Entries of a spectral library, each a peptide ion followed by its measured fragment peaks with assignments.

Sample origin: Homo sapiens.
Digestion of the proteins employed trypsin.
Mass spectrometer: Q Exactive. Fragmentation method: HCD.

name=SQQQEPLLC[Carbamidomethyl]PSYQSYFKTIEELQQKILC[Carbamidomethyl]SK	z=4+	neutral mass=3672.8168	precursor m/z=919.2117
"M/Z","Abund","annotation"
"257.124","25","int. QQ"
"258.109","9","int. QE"
"274.122","12","int. LC[Carbamidomethyl]"
"275.080","4",""
"283.140","8",""
"294.181","6",""
"324.228","20","int. PLL"
"327.131","9","b3-NH3"
"338.133","4",""
"341.254","4",""
"344.156","21","b3"
"352.112","5",""
"361.185","7",""
"368.156","14","int. QQE-H2O"
"369.138","11",""
"371.174","9","int. LC[Carbamidomethyl]P"
"386.167","14","int. QQE"
"393.249","6",""
"394.175","21","y3"
"407.265","9",""
"435.260","6",""
"438.160","5",""
"451.220","6",""
"455.187","10","b4-NH3"
"456.263","11",""
"466.193","7","int. SYQS"
"472.216","15","b4"
"473.211","5",""
"476.214","8","int. PSYQ"
"484.258","23","int. PLLC[Carbamidomethyl]"
"500.190","6",""
"507.259","23","y4"
"548.209","5",""
"559.323","4","y9++"
"566.220","5",""
"579.279","7",""
"583.245","8","b5-H2O"
"584.233","10","b5-NH3"
"601.256","26","b5"
"613.284","5",""
"620.344","14","y5"
"748.439","12","y6"
"795.436","6","y13++"
"811.396","6","b7"
"851.420","4",""
"858.460","6",""
"859.477","9","y14++"
"861.187","7",""
"861.441","8",""
"864.113","25","y21+++"
"876.501","11","y7"
"907.454","4","b8-NH3"
"911.451","5",""
"917.461","19","y22+++"
"924.479","7","b8"
"933.015","5","y15++"
"955.487","6",""
"987.538","7","y8-NH3"
"1001.493","5",""
"1004.558","10","y8"
"1014.550","6","y16++"
"1019.530","5",""
"1025.202","23","y25+++"
"1035.437","5",""
"1049.542","5","y17-NH3++"
"1058.063","13","y17++"
"1059.547","5",""
"1062.551","5",""
"1084.515","5","b9"
"1099.576","6",""
"1105.566","5",""
"1113.583","8","y18-NH3++"
"1117.638","9","y9"
"1122.097","8","y18++"
"1148.250","5",""
"1148.566","4",""
"1179.115","6",""
"1203.622","8","y19++"
"1215.608","5",""
"1246.682","9","y10"
"1247.146","10","y20++"
"1247.652","21","y20++ 13C"
"1248.127","9",""
"1286.670","9","y21-H2O++"
"1287.161","16","y21-NH3++"
"1295.674","100","y21++"
"1357.661","5",""
"1358.680","5","y11-NH3"
"1367.173","9","y22-NH3++"
"1375.703","51",""
"1432.224","14","y23++"
"1432.734","27","y23++ 13C"
"1473.701","5",""
"1488.804","11","y12"
"1489.275","6",""
"1537.307","7","y25++"
"1537.804","14","y25++ 13C"
"1589.859","13","y13"
"1717.945","5","y14"
"1866.034","4",""
//
Conf.: confident